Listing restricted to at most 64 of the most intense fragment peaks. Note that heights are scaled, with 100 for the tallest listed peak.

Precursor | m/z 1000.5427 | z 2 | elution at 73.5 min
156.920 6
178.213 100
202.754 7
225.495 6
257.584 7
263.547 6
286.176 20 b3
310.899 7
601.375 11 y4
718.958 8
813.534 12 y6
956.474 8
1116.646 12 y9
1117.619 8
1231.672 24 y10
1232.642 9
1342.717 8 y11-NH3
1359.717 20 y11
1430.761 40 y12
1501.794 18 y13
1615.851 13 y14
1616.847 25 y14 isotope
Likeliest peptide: TLAVNAAQDSTDLVAK(+114.04)LR [99%]
PTMs: a diglycine remnant of ubiquitin on K16
Calculated monoisotopic mass: 1999.0698 Da
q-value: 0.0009
Neutral mass: 1999.071 Da
Stretches of unproven order: T1-A3, S10-D12, L13-V14, A15-R18

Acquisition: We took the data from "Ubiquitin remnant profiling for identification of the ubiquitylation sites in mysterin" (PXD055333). The sample was prepared from Homo sapiens. Conditions of this sample: strain: HEK293T; material: cells; genotype: mysterin RING finger mutant (H4014N) overexpression; extract: K-ε-GG ubiquitin remnant peptide enrichment. The enzyme used for digestion was trypsin. Measured on Orbitrap Fusion Lumos (HCD).